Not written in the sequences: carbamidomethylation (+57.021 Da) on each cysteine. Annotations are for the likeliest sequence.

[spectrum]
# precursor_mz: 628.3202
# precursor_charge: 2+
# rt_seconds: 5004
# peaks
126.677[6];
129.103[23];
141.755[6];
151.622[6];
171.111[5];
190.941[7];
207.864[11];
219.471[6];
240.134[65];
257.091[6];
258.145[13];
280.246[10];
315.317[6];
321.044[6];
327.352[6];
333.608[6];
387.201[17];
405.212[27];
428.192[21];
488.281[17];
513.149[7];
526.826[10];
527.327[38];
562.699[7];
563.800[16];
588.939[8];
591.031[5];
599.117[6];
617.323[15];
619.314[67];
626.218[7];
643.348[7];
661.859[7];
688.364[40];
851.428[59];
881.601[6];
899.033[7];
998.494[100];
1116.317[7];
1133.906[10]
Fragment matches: 488.281 (y4), 617.323 (y5 +E), 688.364 (y6 +A), 851.428 (y7 +Y), 998.494 (y8 +F), 563.800 (y9++ +K), 258.145 (b2 +EK), 405.212 (b3 +F), 240.134 (b2-H2O), 387.201 (b3-H2O), 619.314 (parent-H2O++)
Hits: {"EKFYAELAER": 0.99}
Calculated monoisotopic mass: 1254.6245 Da | Intensity explained: 62% | Backbone bonds with an ion: 6 of 9 | From protein: Cytochrome c oxidase subunit 9, mitochondrial (COX9, P07255) | Position in protein: 45-54 | Taxon: Saccharomyces cerevisiae | Stretches of unproven order: L7-R10

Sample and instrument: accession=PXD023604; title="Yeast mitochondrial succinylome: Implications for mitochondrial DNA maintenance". The sample was obtained from Saccharomyces cerevisiae. Conditions of this sample: material: mitochondria (mitoplasts); genotype: wild type; extract: anti-succinyllysine enrichment. Protease for the digest: trypsin. MS/MS on LTQ Orbitrap Elite, fragmentation by HCD.